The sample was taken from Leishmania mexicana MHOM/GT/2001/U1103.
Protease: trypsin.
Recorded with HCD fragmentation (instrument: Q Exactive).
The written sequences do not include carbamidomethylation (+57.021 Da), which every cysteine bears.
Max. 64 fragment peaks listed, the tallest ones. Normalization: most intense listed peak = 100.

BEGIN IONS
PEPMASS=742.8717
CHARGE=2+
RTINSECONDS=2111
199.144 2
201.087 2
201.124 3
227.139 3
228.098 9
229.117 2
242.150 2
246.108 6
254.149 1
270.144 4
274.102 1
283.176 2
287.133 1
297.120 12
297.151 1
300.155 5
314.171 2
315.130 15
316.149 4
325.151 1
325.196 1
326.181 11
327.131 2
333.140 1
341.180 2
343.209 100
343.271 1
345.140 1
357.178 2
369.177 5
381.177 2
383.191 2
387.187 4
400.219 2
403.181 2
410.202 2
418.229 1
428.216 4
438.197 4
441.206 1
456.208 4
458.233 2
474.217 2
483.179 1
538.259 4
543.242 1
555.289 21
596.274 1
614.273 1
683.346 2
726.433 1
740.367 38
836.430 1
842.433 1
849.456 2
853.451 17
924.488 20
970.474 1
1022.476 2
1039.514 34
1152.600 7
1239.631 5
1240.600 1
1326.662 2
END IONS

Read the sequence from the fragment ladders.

The precursor has m/z 742.8717 and charge 2+, which gives a neutral mass of 1483.729 Da.

y series from the C-terminal end, starting value H2O + H+ (19.018):
y 343.209: +324.191 = an open gap
y 458.233: +115.024 = D
y 555.289: +97.056 = P
y 683.346: +128.057 = Q
y 740.367: +57.021 = G
y 853.451: +113.084 = L/I
y 924.488: +71.037 = A
y 1039.514: +115.026 = D
y 1152.600: +113.086 = L/I
y 1239.631: +87.031 = S
y 1326.662: +87.031 = S
From: last y ion; to: whole peptide (MH+); difference: 158.07 = a gap that fits A + S, or G + T (order open)

b ladder, read from the N-terminal end, beginning with a proton (1.007):
b 246.108: +245.101 = a gap that fits M + N (order open)
b 333.140: +87.032 = S

Sequence with mass gaps: <gap 158.07>SSLDALGQPD<gap 324.191>. L = Leu or Ile.

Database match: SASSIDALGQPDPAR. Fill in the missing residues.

158.07 Da is SA, whose residues add up to 158.069.
324.191 Da is PAR, whose residues add up to 324.191.
Total: 1483.727 Da calculated, 1483.729 Da from the precursor.

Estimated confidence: near certain
Peak identities:
int(SI)	201.12
b3-18	228.10
int(ID)	229.12
int(ALG)	242.15
b3	246.11
int(IDA)	300.16
b4-18	315.13
int(SID)	316.15
y3-18	325.20
y3-17	326.18
b4	333.14
y3	343.21
int(DALG)	357.18
int(PDPA)	381.18
int(SIDA)	387.19
int(SSID)	403.18
b5-18	428.22
int(QPDP)	438.20
y4-17	441.21
y4	458.23
y5-17	538.26
b6-18	543.24
y5	555.29
b7-18	614.27
y6	683.35
y7	740.37
y8-17	836.43
y8	853.45
y9	924.49
y10	1039.51
y11	1152.60
y12	1239.63
y13	1326.66